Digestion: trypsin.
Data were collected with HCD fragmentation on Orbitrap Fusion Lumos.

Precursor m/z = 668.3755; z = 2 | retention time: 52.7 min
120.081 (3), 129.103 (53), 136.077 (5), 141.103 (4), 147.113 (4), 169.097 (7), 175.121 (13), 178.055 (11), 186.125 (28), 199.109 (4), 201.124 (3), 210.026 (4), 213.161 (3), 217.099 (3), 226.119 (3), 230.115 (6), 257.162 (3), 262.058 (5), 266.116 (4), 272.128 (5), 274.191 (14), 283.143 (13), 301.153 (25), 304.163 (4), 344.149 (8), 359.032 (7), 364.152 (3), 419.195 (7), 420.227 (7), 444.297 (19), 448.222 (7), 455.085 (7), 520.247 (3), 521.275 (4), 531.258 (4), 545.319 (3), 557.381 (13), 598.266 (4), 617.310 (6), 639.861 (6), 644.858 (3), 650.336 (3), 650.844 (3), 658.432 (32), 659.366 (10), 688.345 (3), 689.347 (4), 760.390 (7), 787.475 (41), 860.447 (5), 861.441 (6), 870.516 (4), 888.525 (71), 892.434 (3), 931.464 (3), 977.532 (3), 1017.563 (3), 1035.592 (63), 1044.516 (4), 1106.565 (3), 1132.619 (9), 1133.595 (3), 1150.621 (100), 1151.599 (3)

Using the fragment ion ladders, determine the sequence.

The neutral mass calculated from the precursor m/z 668.3755 and charge 2+ is 1334.736 Da.

y series, reading in from the C-terminus, initial value water plus a proton (19.018):
y1 175.121: +156.103 = R
y2 274.191: +99.070 = V
y4 444.297: +170.106 = a gap (could be A + V, or G + L/I, in either order)
y5 557.381: +113.084 = L/I
y6 658.432: +101.051 = T
y7 787.475: +129.043 = E
y8 888.525: +101.050 = T
y9 1035.592: +147.067 = F
y10 1150.621: +115.029 = maybe D
Delta mass, final y ion to intact peptide (MH+): 185.12 = a gap (could be G + K, in either order)

b series, N-terminal residue first, counted from a proton (1.007):
b2 186.125: +185.118 = a gap (could be G + K, in either order)
b3 301.153: +115.028 = maybe D
b4 448.222: +147.069 = F

From these steps alone: (185.118 Da)(115.028 Da)FTETL(170.106 Da)VR. Any L could be I.

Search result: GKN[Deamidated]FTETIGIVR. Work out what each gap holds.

185.118 = GK (calculated 185.116)
115.028 = N[Deamidated] (calculated 115.027)
170.106 = GI (calculated 170.106)
Total: 1334.719 Da calculated, 1334.736 Da from the precursor.

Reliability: 99%
Assigned peaks: y1 = 175.12, y2 = 274.19, y4 = 444.30, y5 = 557.38, y6 = 658.43, y7 = 787.48, y8 = 888.53, y9 = 1035.59, y10 = 1150.62, y11++ = 639.86, b2 = 186.13, b3 = 301.15, b4 = 448.22, y2-NH3 = 257.16, y8-H2O = 870.52, y10-H2O = 1132.62, y10-NH3 = 1133.60, b2-NH3 = 169.10, b3-H2O = 283.14, b5-H2O = 531.26, b9-H2O = 931.46, a4 = 420.23, p-H2O++ = 659.37, internal IV = 213.16, internal N[Deamidated]FT = 364.15, imm. F = 120.08